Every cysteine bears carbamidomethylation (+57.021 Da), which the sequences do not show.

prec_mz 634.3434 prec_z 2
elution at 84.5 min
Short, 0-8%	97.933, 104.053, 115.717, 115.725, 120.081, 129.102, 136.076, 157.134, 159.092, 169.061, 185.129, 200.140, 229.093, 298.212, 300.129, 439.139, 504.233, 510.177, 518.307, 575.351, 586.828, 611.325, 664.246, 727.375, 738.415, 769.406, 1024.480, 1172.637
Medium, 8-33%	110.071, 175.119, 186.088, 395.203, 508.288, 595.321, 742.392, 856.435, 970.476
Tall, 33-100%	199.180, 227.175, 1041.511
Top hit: LIANNFSLGYR
Match confidence: near certain
Calculated monoisotopic mass: 1266.6721 Da
Precursor error: +0.1 ppm
Intensity explained: 84%
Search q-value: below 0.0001
Protein's organism: Nematostella vectensis
Fragment assignments:
175.119  y1
395.203  y3
508.288  y4
595.321  y5
742.392  y6
856.435  y7
970.476  y8
1041.511  y9
227.175  b2
298.212  b3
1024.480  y9-NH3
199.180  a2
157.134  int. IA-CO
185.129  int. IA
186.088  int. AN
229.093  int. NN
300.129  int. ANN
120.081  imm F
136.076  imm Y

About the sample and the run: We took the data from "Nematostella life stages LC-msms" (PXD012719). Derived from Nematostella vectensis. Protease: trypsin. The measurements used Q Exactive as the mass spectrometer and HCD for fragmentation.